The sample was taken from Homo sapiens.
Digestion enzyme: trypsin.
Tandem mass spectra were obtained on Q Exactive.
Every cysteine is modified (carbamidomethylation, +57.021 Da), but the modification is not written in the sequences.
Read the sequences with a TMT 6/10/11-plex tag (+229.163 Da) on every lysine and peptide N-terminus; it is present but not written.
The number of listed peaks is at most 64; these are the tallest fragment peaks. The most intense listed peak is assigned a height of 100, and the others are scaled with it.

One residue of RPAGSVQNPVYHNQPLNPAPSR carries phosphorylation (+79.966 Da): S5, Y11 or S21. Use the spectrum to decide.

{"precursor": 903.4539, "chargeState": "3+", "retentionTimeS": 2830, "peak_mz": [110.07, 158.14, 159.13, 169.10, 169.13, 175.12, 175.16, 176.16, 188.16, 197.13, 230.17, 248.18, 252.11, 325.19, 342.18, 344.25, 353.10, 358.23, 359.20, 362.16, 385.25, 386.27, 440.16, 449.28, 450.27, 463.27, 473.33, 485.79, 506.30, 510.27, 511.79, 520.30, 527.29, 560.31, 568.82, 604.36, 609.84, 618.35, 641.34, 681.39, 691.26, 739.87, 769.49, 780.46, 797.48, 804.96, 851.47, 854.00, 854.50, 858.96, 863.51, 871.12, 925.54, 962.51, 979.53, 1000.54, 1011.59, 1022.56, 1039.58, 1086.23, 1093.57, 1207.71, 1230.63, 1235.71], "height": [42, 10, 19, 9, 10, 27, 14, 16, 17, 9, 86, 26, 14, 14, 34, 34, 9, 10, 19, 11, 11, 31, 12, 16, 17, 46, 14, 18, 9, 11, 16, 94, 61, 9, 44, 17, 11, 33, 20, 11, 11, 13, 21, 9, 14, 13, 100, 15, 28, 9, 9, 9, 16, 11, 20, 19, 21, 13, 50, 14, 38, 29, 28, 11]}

The answer is Y11, corresponding to RPAGSVQNPVY[Phospho]HNQPLNPAPSR. Localization to Y11 is in line with b7²⁺ at 463.27, b8²⁺ at 520.30 and b8 at 1039.58; localization to S5 is not. Fits Y11, not S21: y5 at 527.29, y8 at 851.47 and y10 at 1093.57.

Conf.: 90%
Assigned peaks: {"immonium H": 110.07, "PA internal": 169.10, "PV-CO internal": 169.13, "y1": 175.12, "PV internal": 197.13, "whole tag": 230.17, "HN internal": 252.11, "PLN internal": 325.19, "y3-NH3": 342.18, "y3": 359.20, "b1": 386.27, "PVY[Phospho] internal": 440.16, "b7²⁺": 463.27, "y5-NH3": 510.27, "b8-NH3²⁺": 511.79, "b8²⁺": 520.30, "y5": 527.29, "b9-NH3²⁺": 560.31, "b9²⁺": 568.82, "b10-NH3²⁺": 609.84, "b10²⁺": 618.35, "y6": 641.34, "b5-NH3": 681.39, "PVY[Phospho]HN internal": 691.26, "b11²⁺": 739.87, "a6": 769.49, "b6-NH3": 780.46, "b6": 797.48, "y8": 851.47, "b7": 925.54, "y9-NH3": 962.51, "y9": 979.53, "a8": 1011.59, "b8-NH3": 1022.56, "b8": 1039.58, "y10": 1093.57, "a10": 1207.71, "y11": 1230.63, "b10": 1235.71}